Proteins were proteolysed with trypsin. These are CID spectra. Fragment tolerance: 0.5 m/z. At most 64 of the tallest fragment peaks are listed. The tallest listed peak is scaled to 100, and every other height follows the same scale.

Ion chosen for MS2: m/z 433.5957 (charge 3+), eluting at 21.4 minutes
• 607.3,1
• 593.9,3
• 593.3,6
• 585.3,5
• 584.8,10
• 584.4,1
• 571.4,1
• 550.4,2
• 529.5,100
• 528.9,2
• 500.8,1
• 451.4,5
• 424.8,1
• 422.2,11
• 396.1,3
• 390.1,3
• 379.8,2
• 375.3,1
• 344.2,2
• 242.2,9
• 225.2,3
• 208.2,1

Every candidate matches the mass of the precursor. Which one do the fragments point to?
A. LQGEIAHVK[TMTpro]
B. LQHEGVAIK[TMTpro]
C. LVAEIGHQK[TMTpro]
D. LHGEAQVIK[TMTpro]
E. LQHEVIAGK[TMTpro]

LQGEIAHVK[TMTpro], candidate A. How many b and y ions match? 10 for A, 6 for B, 3 for C, 4 for D and 7 for E.

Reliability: 0.99
Peak assignments:
m/z 225.2: b2-NH3
m/z 242.2: b2
m/z 379.8: y4++
m/z 396.1: y8+++
m/z 451.4: y1
m/z 529.5: y7++
m/z 550.4: y2
m/z 584.8: y8-NH3++ or y8-H2O++
m/z 593.3: y8++